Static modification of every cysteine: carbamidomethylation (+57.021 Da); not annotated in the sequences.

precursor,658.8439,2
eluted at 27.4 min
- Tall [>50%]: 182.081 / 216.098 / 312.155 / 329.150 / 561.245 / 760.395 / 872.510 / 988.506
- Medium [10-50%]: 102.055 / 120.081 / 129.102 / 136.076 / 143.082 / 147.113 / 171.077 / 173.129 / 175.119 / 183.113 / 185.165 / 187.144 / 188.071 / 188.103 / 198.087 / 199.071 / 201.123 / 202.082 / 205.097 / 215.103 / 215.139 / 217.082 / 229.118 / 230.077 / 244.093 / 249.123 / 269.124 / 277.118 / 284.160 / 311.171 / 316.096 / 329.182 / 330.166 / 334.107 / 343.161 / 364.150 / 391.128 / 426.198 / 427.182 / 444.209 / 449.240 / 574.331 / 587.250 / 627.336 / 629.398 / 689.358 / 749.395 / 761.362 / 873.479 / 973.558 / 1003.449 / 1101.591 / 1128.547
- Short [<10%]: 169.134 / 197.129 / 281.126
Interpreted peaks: {"y1": 175.12, "a2": 188.10, "b2-H2O": 198.09, "b2-NH3": 199.07, "b2": 216.10, "b3-H2O": 311.17, "b3-NH3": 312.16, "b3": 329.18, "int TLN[Deamidated]": 330.17, "b4-H2O": 426.20, "b4-NH3": 427.18, "b4": 444.21, "y5": 574.33, "y6": 689.36, "y7": 760.40, "y8": 873.48, "y9": 988.51, "y10": 1101.59}
Interpretation: NTLN[Deamidated]LADAQSIR
Assignment confidence: high
Calculated monoisotopic mass: 1315.6732 Da
Mass error: +0.0 ppm
Intensity explained: 41%
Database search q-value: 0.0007
Protein: DotC (dotC, A0A128XJK1)
Taxon: Legionella pneumophila

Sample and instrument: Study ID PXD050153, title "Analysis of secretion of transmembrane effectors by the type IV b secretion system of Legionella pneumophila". Species: Legionella pneumophila. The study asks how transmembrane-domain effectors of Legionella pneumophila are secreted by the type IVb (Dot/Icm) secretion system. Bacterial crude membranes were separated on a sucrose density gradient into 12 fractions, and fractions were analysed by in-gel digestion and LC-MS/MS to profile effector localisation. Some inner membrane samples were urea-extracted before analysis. Enzyme: trypsin. The spectra come from Q Exactive, and fragmentation was by HCD.